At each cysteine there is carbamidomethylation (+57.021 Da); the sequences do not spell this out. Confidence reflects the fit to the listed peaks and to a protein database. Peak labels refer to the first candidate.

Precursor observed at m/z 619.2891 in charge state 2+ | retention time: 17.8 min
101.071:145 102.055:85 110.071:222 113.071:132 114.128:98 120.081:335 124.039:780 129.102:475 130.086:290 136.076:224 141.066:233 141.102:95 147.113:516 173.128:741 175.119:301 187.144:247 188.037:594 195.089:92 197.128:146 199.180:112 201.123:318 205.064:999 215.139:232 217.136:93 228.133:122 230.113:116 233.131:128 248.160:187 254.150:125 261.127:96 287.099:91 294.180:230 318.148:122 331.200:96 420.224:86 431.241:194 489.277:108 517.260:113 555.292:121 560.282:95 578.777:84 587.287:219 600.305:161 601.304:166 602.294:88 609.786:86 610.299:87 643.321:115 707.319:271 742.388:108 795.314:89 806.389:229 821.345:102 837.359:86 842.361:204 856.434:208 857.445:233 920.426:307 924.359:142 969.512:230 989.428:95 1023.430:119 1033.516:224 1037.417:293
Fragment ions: y1 +K at 147.113, y2 +F at 294.180, y3 +H at 431.241, y4 +E at 560.282, y5 +M[Oxidation] at 707.319, y6 +V at 806.389, y7 +N at 920.426, y8 +L at 1033.516, y8 2+ at 517.260, b2 +GM[Oxidation] at 205.064, b3 +L at 318.148, y1-H2O at 129.102, y1-NH3 at 130.086, y5-CH4SO at 643.321, y6-CH4SO at 742.388, y7-CH4SO at 856.434, y8-CH4SO at 969.512, b2-CH4SO at 141.066, b3-CH4SO at 254.150, prec-CH4SO 2+ at 587.287, E immonium at 102.055, H immonium at 110.071, F immonium at 120.081
Call: GM[Oxidation]LNVM[Oxidation]EHFK (99%)
Molecular formula: C53H84N14O16S2
Calculated mass: 1236.5631 Da
Mass error: +0.4 ppm
Matched intensity: 44%
Backbone bonds with an ion: 8 of 9
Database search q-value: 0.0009
Order not shown by the fragments: G1-M2

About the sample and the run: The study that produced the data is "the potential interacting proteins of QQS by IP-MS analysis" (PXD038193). The biological material was derived from Arabidopsis thaliana. Conditions of this sample: material: anthers; time: flower stage 12-15; genotype: QQS overexpression (35S:QQS-Flag); extract: anti-FLAG immunoprecipitation. The proteins were cleaved with trypsin. Mass spectrometer: LTQ. Fragmentation method: HCD.